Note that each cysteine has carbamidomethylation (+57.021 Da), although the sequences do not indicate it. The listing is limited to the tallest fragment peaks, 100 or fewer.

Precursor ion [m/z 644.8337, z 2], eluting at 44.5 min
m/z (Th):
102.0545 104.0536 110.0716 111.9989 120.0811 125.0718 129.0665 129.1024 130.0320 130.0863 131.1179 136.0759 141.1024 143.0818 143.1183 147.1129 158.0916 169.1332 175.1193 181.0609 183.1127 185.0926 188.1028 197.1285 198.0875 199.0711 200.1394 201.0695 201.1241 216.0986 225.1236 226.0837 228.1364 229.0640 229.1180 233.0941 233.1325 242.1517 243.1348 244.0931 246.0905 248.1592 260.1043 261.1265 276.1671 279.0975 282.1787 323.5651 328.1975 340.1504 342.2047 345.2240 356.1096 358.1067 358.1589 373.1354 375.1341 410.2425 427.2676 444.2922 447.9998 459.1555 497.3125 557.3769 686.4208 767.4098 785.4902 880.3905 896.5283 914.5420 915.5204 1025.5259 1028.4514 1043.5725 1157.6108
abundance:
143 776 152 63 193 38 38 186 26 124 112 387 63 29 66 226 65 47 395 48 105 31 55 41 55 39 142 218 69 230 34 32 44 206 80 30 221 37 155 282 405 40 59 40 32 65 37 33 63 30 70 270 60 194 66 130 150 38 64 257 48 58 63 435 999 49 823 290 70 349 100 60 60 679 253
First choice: MNEEVEIVGIR
Estimated confidence: very strong, 99%
Formula: C54H93N15O19S; Theoretical neutral mass: 1287.6493 Da; Mass error: +2.8 ppm; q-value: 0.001; From protein: Elongation factor Tu (tuf, S5ZR24); Residues: 240-250
Fragment assignments: {"y1 +R": 175.1193, "y3 +GI": 345.2240, "y4 +V": 444.2922, "y5 +I": 557.3769, "y6 +E": 686.4208, "y7 +V": 785.4902, "y8 +E": 914.5420, "y9 +E": 1043.5725, "y10 +N": 1157.6108, "b2 +MN": 246.0905, "b3 +E": 375.1341, "y1-NH3": 158.0916, "y3-NH3": 328.1975, "y4-NH3": 427.2676, "y8-H2O": 896.5283, "b2-NH3": 229.0640, "b3-NH3": 358.1067, "internal-EV-CO": 201.1241, "internal-NE-CO": 216.0986, "internal-EI-H2O": 225.1236, "internal-NE-H2O": 226.0837, "internal-EV": 229.1180, "internal-EI": 243.1348, "internal-NE": 244.0931, "internal-EEV-H2O": 340.1504, "internal-VEI": 342.2047, "internal-EEV": 358.1589, "internal-NEE": 373.1354, "Imm-E": 102.0545, "Imm-M": 104.0536}

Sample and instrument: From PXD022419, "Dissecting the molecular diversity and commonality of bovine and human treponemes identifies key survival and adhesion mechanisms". Sample details: organism: Treponema pedis; material: cell pellet. The digesting enzyme was trypsin. Measured on Q Exactive.